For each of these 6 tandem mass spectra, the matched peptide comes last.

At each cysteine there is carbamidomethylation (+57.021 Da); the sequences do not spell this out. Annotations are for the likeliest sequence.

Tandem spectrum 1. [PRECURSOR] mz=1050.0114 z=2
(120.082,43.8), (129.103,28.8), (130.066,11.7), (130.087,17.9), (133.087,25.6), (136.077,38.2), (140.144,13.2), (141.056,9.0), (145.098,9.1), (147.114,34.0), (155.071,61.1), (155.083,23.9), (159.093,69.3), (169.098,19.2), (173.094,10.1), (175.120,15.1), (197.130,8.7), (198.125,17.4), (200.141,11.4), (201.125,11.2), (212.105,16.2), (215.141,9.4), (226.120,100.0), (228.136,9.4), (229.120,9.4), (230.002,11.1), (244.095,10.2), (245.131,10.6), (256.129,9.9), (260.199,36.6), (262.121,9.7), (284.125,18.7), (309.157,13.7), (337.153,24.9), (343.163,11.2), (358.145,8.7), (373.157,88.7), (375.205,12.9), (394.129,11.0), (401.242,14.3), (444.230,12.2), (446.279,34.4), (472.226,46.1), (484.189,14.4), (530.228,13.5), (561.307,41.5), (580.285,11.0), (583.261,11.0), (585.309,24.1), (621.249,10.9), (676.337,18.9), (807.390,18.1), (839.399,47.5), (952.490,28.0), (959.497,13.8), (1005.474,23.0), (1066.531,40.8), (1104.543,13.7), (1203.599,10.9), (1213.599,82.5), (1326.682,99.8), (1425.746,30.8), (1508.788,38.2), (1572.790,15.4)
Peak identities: 120.08 = immonium F, 129.10 = y1-H2O, 130.09 = y1-NH3, 136.08 = immonium Y, 145.10 = a2, 147.11 = y1, 155.08 = b2-H2O, 159.09 = immonium W, 173.09 = b2, 198.13 = internal PQ-CO, 200.14 = internal NL-CO, 226.12 = internal PQ, 228.14 = internal NL, 260.20 = y2, 262.12 = internal FN, 284.13 = b3-H2O, 373.16 = internal PQM[Oxidation], 375.21 = internal LFN, 394.13 = internal YDD, 446.28 = y3, 472.23 = internal PQM[Oxidation]V, 530.23 = internal DDWL, 561.31 = y4, 585.31 = internal PQM[Oxidation]VL, 676.34 = y5, 839.40 = y6, 952.49 = y7, 1066.53 = y8, 1213.60 = y9, 1326.68 = y10, 1425.75 = y11, 1508.79 = y12-CH4SO, 1572.79 = y12
Top hit: ATEPQM[Oxidation]VLFNLYDDWLK
ID confidence: secure
Protein match: Pre-mRNA-processing-splicing factor 8 (PRPF8, Q6P2Q9)
Location: 1909-1925

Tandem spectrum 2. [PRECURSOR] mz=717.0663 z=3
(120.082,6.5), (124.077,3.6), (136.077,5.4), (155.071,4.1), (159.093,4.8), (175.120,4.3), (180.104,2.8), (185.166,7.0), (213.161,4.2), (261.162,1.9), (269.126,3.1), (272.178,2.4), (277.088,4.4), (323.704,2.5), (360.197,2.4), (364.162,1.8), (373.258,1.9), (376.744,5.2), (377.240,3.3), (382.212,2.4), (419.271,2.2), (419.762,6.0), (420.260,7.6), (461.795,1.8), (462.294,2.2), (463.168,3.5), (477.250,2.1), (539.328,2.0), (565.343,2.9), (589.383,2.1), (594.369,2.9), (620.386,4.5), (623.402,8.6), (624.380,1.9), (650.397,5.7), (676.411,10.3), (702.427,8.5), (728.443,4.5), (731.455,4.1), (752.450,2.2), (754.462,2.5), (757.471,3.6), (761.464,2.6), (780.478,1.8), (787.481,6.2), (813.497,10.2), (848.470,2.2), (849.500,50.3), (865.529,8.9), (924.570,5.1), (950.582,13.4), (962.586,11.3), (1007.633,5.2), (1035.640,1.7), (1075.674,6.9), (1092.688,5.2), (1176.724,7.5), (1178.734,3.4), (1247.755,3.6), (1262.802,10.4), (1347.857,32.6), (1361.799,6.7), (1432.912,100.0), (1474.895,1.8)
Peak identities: 159.09 = immonium W, 175.12 = y1, 185.17 = a2, 213.16 = b2, 360.20 = b3, 364.16 = internal PEH, 373.26 = y3, 463.17 = internal M[Oxidation]EW, 477.25 = internal LPEH, 623.40 = y5, 624.38 = y11++, 752.45 = y6, 849.50 = y7, 962.59 = y8, 1075.67 = y9, 1176.72 = y10, 1247.76 = y11, 1361.80 = y12, 1474.90 = y13
Top hit: VLM[Oxidation]EWINATLLPEHIVVR
ID confidence: secure
Protein match: Gamma-parvin (PARVG, Q9HBI0)
Location: 49-66

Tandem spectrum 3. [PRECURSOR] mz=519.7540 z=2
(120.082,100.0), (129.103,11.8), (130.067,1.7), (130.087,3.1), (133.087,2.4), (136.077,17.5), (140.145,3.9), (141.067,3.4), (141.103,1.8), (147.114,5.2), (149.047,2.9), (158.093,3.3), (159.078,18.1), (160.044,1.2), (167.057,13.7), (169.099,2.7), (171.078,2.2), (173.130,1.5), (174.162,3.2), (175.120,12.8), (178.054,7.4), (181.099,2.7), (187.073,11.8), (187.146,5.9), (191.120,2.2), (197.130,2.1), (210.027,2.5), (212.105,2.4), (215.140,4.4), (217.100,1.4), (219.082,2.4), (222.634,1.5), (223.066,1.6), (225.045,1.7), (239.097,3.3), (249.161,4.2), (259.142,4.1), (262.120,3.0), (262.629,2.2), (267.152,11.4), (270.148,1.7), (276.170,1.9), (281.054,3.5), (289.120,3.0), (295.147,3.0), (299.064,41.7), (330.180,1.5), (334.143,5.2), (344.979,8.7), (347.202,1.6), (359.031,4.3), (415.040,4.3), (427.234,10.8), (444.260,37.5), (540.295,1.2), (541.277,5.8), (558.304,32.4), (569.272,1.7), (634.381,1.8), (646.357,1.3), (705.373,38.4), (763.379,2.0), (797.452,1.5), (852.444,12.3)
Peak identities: 120.08 = immonium F, 141.10 = internal PA-CO, 158.09 = y1-NH3, 159.08 = a2, 169.10 = internal PA, 175.12 = y1, 187.07 = b2, 212.11 = internal NP, 222.63 = y4++, 259.14 = y2-NH3, 262.12 = internal FN, 267.15 = internal FF-CO, 270.15 = internal PAT, 276.17 = y2, 295.15 = internal FF, 330.18 = y3-NH3, 334.14 = b3, 347.20 = y3, 427.23 = y4-NH3, 444.26 = y4, 540.30 = y5-H2O, 541.28 = y5-NH3, 558.30 = y5, 705.37 = y6, 852.44 = y7
Top hit: DAFFNPATR
ID confidence: secure
Protein match: Anoctamin-6 (ANO6, Q4KMQ2)
Location: 200-208

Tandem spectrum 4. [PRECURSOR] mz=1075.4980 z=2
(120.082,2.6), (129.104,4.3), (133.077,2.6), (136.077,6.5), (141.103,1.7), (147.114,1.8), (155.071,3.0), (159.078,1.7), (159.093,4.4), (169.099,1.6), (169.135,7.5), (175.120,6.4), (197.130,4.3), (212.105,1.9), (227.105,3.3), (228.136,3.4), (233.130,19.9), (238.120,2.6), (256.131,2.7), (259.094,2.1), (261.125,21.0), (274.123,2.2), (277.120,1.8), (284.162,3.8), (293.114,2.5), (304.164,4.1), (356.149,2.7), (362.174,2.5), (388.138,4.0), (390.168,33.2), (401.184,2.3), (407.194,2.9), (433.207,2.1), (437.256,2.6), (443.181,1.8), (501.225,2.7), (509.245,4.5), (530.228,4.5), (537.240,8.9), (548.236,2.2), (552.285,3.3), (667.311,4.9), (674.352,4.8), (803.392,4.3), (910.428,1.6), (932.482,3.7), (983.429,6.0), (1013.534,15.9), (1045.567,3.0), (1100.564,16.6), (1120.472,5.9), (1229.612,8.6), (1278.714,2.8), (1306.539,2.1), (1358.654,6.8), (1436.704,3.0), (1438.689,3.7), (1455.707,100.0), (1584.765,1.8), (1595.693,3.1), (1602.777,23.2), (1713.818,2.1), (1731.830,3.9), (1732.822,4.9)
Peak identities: 120.08 = immonium F, 136.08 = immonium Y, 141.10 = internal AP-CO, 159.08 = b2, 169.10 = internal AP, 175.12 = y1, 227.11 = internal PE, 228.14 = a3, 233.13 = internal PY-CO, 238.12 = b3-H2O, 256.13 = b3, 259.09 = internal EE, 261.13 = internal PY, 277.12 = internal EF, 293.11 = internal YE, 304.16 = y2, 356.15 = internal PEE, 390.17 = internal PYE, 401.18 = b4-H2O, 433.21 = y3, 443.18 = internal PEES, 530.23 = b5-H2O, 537.24 = internal PYEF, 548.24 = b5, 674.35 = y5, 803.39 = y6, 1013.53 = y8, 1100.56 = y9, 1229.61 = y10, 1358.65 = y11, 1438.69 = y12-NH3, 1455.71 = y12, 1584.77 = y13-H2O, 1602.78 = y13, 1713.82 = y14-H2O, 1731.83 = y14, 1732.82 = y14 isotope
Top hit: SAPYEFPEESPIEQLEER
ID confidence: secure
Protein match: AMP deaminase 2 (AMPD2, Q01433)
Location: 88-105

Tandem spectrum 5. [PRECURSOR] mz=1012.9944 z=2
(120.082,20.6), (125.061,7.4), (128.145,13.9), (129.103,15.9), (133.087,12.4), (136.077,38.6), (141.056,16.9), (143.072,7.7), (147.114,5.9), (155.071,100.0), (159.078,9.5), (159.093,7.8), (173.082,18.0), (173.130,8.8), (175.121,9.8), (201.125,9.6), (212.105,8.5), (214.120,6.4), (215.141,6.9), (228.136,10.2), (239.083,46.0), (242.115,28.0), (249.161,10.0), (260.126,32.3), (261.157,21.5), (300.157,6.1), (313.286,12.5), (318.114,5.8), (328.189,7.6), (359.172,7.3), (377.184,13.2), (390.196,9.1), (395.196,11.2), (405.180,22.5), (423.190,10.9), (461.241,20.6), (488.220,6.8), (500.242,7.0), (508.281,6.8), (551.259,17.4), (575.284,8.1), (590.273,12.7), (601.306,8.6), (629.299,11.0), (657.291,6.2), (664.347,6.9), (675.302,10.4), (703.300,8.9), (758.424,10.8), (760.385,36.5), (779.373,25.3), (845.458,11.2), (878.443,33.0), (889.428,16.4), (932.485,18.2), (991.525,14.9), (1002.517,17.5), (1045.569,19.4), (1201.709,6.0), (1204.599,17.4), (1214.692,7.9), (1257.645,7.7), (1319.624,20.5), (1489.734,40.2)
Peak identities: 129.10 = y1-H2O, 136.08 = immonium Y, 147.11 = y1, 159.08 = b2, 242.12 = b3-H2O, 260.13 = b3, 261.16 = y2, 300.16 = internal IDA, 318.11 = internal DAM, 390.20 = y3, 395.20 = a4, 405.18 = b4-H2O, 423.19 = b4, 461.24 = y4, 575.28 = b6-H2O, 590.27 = y5, 760.39 = y7, 889.43 = y8, 1002.52 = y9, 1204.60 = y11, 1319.62 = y12, 1489.73 = y14
Top hit: TGTYIGIDAMLEGLEAENK
ID confidence: secure
Protein match: Receptor-type tyrosine-protein phosphatase C (PTPRC, P08575)
Location: 860-878

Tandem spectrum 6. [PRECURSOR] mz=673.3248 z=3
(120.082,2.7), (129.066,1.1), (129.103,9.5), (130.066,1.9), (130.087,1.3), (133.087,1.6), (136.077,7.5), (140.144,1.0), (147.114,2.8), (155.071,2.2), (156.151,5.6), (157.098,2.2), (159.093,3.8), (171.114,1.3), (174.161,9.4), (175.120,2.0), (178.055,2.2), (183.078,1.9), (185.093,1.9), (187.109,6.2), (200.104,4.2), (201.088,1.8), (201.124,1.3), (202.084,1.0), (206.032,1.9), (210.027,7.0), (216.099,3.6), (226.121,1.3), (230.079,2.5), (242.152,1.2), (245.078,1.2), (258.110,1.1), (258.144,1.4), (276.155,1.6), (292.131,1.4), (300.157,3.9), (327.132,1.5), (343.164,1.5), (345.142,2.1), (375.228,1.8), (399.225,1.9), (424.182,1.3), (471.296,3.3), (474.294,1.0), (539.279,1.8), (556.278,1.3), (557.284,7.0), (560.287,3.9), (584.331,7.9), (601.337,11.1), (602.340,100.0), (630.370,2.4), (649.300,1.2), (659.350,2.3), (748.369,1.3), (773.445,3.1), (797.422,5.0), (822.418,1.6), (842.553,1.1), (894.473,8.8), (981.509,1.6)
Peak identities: 129.10 = y1-H2O, 130.09 = y1-NH3, 147.11 = y1, 216.10 = b2, 258.14 = y2-H2O, 276.16 = y2, 327.13 = b3-H2O, 345.14 = b3, 375.23 = y3, 474.29 = y4, 773.45 = y7
Top hit: SQESQEADEQLVAEVVEK
ID confidence: probable
Protein match: Transforming acidic coiled-coil-containing protein 1 (TACC1, O75410)
Location: 91-108

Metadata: Species of origin: Homo sapiens. Digested with trypsin. The data come from Q Exactive. These are deconvoluted peaks, so an ion of higher charge, the precursor included, can appear at its 1+ m/z.